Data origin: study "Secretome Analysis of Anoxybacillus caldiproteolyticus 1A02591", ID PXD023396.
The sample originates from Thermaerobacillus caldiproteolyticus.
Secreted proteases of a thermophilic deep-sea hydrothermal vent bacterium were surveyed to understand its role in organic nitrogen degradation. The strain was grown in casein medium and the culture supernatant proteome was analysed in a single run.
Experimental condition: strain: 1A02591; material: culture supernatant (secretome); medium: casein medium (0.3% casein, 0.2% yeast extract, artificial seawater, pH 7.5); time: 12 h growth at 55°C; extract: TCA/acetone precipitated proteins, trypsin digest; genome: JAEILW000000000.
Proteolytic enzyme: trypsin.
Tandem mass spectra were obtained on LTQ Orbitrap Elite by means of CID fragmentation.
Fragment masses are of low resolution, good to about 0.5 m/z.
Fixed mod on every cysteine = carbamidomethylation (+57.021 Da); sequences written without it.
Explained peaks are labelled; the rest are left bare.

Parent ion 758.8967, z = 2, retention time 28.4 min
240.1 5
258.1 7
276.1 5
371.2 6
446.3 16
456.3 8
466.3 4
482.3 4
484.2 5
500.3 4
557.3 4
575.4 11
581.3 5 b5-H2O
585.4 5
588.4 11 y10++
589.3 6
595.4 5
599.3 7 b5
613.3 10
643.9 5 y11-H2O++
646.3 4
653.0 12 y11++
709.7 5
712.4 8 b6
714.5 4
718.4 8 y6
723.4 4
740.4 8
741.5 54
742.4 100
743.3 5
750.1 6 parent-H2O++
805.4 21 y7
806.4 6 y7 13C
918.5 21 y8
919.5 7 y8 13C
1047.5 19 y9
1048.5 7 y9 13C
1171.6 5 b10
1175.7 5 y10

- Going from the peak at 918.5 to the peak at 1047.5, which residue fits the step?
  Difference 129.0, in line with glutamate (E) (residue mass 129.0).

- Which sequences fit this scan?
  VIEKELSEQDQAK - 99%

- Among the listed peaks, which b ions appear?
  b5, b6 and b10.

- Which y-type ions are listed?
  y6, y7, y8, y9, y10 and y11.

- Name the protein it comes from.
  ATP synthase subunit b (atpF, A0A7W0BXY8), residues 158 to 170.

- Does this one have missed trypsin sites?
  Cleavage did not occur after K4; the total is 1.